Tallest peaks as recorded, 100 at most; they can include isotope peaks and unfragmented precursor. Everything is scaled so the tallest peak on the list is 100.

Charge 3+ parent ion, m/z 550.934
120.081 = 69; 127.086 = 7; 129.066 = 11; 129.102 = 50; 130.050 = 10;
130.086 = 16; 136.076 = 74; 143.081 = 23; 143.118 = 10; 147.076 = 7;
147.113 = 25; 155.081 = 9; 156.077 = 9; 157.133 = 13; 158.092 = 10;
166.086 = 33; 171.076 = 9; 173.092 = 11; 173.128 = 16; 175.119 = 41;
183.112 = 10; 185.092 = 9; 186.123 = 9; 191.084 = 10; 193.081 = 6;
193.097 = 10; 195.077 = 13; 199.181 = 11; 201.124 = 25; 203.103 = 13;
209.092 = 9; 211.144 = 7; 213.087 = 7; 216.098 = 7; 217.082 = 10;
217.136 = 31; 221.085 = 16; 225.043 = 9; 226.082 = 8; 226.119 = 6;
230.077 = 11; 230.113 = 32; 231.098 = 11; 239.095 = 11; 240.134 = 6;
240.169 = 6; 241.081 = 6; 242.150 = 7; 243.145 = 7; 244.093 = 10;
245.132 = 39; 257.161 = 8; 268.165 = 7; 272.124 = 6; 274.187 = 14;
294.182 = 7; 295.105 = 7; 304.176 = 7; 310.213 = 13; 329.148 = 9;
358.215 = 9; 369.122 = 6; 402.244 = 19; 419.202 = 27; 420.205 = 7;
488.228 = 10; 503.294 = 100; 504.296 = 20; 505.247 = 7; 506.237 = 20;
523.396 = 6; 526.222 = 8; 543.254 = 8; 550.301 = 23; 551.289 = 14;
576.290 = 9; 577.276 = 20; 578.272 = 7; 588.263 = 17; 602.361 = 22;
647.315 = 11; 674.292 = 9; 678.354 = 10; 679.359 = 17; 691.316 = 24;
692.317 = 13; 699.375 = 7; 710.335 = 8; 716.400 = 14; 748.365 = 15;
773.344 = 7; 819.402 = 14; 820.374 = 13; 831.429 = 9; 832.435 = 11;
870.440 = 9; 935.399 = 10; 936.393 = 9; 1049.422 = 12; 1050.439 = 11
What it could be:
  RFN(deam)SANEDNVTQVR - highly likely
Modified residues: deamidation on N3
Intensity explained: 33%
Bond coverage: 12 of 13
Protein: Catalase (Cat, P24270)
Order not fixed by the main ion series: R1-F2
Peak assignments:
175.12 → y1+
274.19 → y2+
402.24 → y3+
503.29 → y4+
602.36 → y5+
716.40 → y6+
831.43 → y7+
304.18 → b2+
419.20 → b3+
506.24 → b4+
577.28 → b5+
691.32 → b6+
1049.42 → b9+
158.09 → y1-NH3+
257.16 → y2-NH3+
243.15 → y4-H2O++
699.38 → y6-NH3+
488.23 → b4-H2O+
674.29 → b6-NH3+
120.08 → imm F
420.21 → b3+ isotope
504.30 → y4+ isotope
692.32 → b6+ isotope

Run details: The sample derives from Mus musculus. Conditions of this sample: material: kidney mitochondrial membranes; genotype: Ndufs4 knockout (-/-); health: Leigh syndrome model; time: age 4-5 weeks. The protease here was trypsin. For these measurements the instrument was Q Exactive HF and fragmentation was done by HCD.